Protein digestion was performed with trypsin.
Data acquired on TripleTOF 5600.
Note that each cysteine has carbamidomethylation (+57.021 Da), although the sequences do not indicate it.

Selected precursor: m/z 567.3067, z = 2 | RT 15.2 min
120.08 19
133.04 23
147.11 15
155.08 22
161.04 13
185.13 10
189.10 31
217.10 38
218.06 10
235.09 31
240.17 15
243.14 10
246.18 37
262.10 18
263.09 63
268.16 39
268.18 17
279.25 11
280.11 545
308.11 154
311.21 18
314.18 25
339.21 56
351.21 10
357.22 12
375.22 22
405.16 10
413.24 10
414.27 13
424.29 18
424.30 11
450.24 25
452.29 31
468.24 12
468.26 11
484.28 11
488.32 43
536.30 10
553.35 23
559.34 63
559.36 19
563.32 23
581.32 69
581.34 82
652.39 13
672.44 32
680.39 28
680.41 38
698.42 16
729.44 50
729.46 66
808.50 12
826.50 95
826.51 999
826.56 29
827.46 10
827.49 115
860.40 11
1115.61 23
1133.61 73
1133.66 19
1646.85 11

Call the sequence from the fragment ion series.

At charge 2+, a precursor m/z of 567.3067 gives a neutral mass of 1132.599 Da.

y ladder as read from the C-terminus, with water plus a proton (19.018) as the base:
y1 147.11: +128.09 = K
y2 246.18: +99.07 = V
y3 375.22: +129.04 = E
y4 488.32: +113.10 = L/I
y5 559.34: +71.02 = A
y6 672.44: +113.10 = L/I
y7 729.46: +57.02 = G
y8 826.50: +97.04 = P
Taking the last y ion from MH+ leaves 307.11 = possibly C(+57.02) + F

b series, read from the N-terminus, beginning at a proton (1.007):
b2 308.11: +307.10 = possibly C(+57.02) + F
b3 405.16: +97.05 = P

These singly charged ions give only part of the sequence: [gap 307.10]PGLALEVK. I and L are not distinguished.

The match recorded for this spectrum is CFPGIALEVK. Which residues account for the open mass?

The gap of 307.10 is C[Carbamidomethyl]F, calculated 307.099.
The peptide's calculated mass is 1132.595 Da.

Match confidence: 99%
Marked peaks: y(1) at 147.11, y(2) at 246.18, y(3) at 375.22, y(4) at 488.32, y(5) at 559.34, y(6) at 672.44, y(7) at 729.46, y(8) at 826.50, b(2) at 308.11, b(3) at 405.16, y(3)-H2O at 357.22, y(8)-H2O at 808.50, a(1) at 133.04, a(2) at 280.11, precursor at 1133.61, PGIA internal at 339.21, immonium F at 120.08